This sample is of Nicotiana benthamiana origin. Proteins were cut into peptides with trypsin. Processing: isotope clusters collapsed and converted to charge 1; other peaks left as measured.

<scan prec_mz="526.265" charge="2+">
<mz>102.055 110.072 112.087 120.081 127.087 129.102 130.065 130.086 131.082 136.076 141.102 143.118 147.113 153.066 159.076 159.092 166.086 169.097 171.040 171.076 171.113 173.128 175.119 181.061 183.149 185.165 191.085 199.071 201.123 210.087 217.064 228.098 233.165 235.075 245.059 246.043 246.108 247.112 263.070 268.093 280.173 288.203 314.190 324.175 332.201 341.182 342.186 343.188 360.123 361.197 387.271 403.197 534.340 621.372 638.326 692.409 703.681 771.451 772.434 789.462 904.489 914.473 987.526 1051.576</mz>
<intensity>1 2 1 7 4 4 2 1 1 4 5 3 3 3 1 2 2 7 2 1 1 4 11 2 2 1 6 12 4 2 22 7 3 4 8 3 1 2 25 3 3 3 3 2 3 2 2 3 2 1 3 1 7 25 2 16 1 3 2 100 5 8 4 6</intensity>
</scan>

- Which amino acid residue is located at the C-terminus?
  R, that is, arginine.

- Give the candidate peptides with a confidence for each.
  1. M[+15.9949]DPASFVLR (confidence 99%)

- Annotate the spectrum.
  112.09	immonium R-17
120.08	immonium F
131.08	AS-28 internal
141.10	PA-28 internal
159.08	AS internal
169.10	PA internal
175.12	y1
199.07	b2-64
235.08	a2
245.06	b2-18
263.07	b2
288.20	y2
360.12	b3
387.27	y3
403.20	PASF internal
534.34	y4
621.37	y5
692.41	y6
771.45	y7-18
772.43	y7-17
789.46	y7
904.49	y8